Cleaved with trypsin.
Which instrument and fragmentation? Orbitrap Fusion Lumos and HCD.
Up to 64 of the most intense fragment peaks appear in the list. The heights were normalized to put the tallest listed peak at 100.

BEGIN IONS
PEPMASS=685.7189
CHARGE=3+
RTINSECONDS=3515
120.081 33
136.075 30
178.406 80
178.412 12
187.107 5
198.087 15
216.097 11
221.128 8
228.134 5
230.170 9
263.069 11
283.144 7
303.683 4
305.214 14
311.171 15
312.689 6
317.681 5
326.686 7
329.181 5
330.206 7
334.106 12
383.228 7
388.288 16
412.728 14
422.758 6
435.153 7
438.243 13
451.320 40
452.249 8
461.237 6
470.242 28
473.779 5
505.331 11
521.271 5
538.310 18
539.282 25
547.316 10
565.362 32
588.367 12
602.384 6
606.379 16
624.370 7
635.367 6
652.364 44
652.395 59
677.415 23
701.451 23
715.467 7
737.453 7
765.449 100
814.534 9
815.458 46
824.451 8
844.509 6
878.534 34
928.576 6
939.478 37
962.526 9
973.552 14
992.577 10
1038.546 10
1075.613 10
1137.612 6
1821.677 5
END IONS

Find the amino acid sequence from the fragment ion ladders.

The 3+ precursor at m/z 685.7189 corresponds to a neutral mass of 2054.135 Da.

y series from the C-terminal end, starting value H2O + H+ (19.018):
y1 451.320: +432.302 = K(+304.21)
y2 565.362: +114.042 = N
y3 652.395: +87.033 = S
y4 815.458: +163.063 = Y
y5 962.526: +147.068 = F
Beyond the last y ion, up to the whole peptide (MH+): 1092.62 = a gap that this step does not resolve

b fragments, read from the N-terminus, starting with one proton (1.007):
b1 452.249: +451.242 = M(+15.99) with the terminal +304.21
b2 539.282: +87.033 = S
b3 652.364: +113.082 = L/I
b4 765.449: +113.085 = L/I
b5 878.534: +113.085 = L/I
b6 992.577: +114.043 = N

The complement of y 962.526 lies 101.05 from b 992.577: T

The matching peptide is [+304.2071]-M[+15.9949]SLIINTFYSNK[+304.2071]; 2054.137 Da is its calculated mass. Telling L from I takes more than these masses.

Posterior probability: 99%
Peaks accounted for: 120.081 [imm(F)], 136.075 [imm(Y)], 198.087 [internal NT-H2O], 216.097 [internal NT], 228.134 [internal IN], 305.214 [cleaved tag], 311.171 [internal INT-H2O], 329.181 [internal INT], 451.320 [y1], 452.249 [b1], 521.271 [b2-H2O], 539.282 [b2], 565.362 [y2], 588.367 [b3-CH4SO], 624.370 [a3], 635.367 [y3-NH3], 652.364 [b3], 652.395 [y3], 701.451 [b4-CH4SO], 737.453 [a4], 765.449 [b4], 814.534 [b5-CH4SO], 815.458 [y4], 878.534 [b5], 928.576 [b6-CH4SO], 962.526 [y5], 992.577 [b6], 1075.613 [b7-H2O]